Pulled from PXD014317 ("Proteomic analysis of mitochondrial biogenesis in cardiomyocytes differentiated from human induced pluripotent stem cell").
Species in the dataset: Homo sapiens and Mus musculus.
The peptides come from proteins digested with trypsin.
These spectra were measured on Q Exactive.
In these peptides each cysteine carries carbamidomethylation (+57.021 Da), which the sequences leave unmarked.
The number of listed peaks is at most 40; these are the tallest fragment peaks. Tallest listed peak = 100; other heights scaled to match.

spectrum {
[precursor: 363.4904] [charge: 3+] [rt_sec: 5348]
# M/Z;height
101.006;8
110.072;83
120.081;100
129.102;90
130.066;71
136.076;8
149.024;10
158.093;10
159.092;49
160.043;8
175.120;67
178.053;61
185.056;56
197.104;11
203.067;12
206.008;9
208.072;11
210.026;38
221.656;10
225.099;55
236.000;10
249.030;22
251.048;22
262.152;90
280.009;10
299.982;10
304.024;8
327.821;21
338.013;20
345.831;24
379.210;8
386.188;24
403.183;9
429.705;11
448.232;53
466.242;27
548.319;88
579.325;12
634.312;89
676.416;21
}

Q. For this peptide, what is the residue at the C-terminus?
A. R = arginine.

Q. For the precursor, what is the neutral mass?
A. Result 1087.449 Da; calc: (m/z − 1.00728) × 3.

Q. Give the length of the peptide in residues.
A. 8 residues.

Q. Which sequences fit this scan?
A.
  DDSHWWSR [0.99]

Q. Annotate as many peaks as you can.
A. imm. H = 110.072 | y1-NH3 = 158.093 | imm. W = 159.092 | y1 = 175.120 | a2 = 203.067 | y2 = 262.152 | y5(2+) = 386.188 | y6(2+) = 429.705 | y3 = 448.232 | y4 = 634.312